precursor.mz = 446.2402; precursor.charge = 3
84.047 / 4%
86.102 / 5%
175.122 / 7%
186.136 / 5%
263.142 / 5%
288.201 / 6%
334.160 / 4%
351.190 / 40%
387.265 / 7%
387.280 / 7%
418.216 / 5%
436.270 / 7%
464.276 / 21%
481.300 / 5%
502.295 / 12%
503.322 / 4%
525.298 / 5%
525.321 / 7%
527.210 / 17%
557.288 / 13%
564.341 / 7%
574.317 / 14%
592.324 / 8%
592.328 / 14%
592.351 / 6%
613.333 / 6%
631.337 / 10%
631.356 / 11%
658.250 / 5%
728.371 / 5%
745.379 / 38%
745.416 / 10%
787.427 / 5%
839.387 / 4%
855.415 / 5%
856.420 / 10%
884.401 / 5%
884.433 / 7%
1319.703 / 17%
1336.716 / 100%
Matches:
- [+57.0215]-RHIQNEDVLR - 0.70
Observed mass: 1335.699 Da
Annotated peaks:
84.047 / 4% "?"
86.102 / 5% "?"
175.122 / 7% "y1"
186.136 / 5% "a1"
263.142 / 5% "?"
288.201 / 6% "y2"
334.160 / 4% "b2-NH3"
351.190 / 40% "b2"
387.265 / 7% "y3"
387.280 / 7% "?"
418.216 / 5% "b6++"
436.270 / 7% "a3"
464.276 / 21% "b3"
481.300 / 5% "?"
502.295 / 12% "y4"
503.322 / 4% "?"
525.298 / 5% "?"
525.321 / 7% "?"
527.210 / 17% "?"
557.288 / 13% "?"
564.341 / 7% "?"
574.317 / 14% "b4-H2O"
592.324 / 8% "?"
592.328 / 14% "b4"
592.351 / 6% "?"
613.333 / 6% "y5-H2O"
631.337 / 10% "y5"
631.356 / 11% "?"
658.250 / 5% "?"
728.371 / 5% "y6-NH3"
745.379 / 38% "y6"
745.416 / 10% "?"
787.427 / 5% "?"
839.387 / 4% "?"
855.415 / 5% "y7-H2O"
856.420 / 10% "y7-NH3"
884.401 / 5% "?"
884.433 / 7% "?"
1319.703 / 17% "?"
1336.716 / 100% "?"

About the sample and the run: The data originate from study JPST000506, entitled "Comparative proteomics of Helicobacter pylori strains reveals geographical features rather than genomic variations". Protein digestion was performed with trypsin.